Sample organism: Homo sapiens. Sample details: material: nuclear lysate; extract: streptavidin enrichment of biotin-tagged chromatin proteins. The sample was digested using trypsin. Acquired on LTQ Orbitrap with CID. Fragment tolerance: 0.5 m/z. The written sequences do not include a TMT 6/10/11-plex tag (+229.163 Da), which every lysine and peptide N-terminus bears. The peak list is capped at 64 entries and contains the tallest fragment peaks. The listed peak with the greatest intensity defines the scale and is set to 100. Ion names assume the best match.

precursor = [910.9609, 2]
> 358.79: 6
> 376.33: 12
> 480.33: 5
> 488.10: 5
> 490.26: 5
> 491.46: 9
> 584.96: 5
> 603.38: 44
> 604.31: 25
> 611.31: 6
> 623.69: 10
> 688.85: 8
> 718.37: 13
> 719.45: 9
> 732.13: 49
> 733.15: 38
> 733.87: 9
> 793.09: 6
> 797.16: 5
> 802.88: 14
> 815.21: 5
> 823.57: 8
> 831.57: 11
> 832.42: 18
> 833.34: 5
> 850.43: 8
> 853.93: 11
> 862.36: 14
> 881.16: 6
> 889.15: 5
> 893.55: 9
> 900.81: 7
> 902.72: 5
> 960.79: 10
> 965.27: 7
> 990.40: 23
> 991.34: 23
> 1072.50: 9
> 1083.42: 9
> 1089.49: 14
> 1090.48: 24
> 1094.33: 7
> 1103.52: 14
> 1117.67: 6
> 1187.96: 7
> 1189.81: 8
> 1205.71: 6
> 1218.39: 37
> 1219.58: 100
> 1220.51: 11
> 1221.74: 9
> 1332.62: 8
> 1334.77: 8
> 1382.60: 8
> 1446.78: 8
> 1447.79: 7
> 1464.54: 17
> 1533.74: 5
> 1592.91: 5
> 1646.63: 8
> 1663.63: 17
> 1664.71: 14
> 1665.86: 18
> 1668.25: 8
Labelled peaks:
* 376.33 = y1
* 490.26 = y2
* 603.38 = y3
* 718.37 = y4
* 831.57 = y5
* 1089.49 = y7
* 488.10 = b2
* 990.40 = b6
* 1103.52 = b7
* 1218.39 = b8
* 1072.50 = y7-NH3
* 732.13 = b4 or y10++
First choice: EEEDEELDLNK [near certain]
Mods: only the fixed ones
Share of listed intensity explained: 28%
Source protein: Wings apart-like protein homolog (WAPL, Q7Z5K2)
Order not shown by the fragments: E1-E2, E3-D4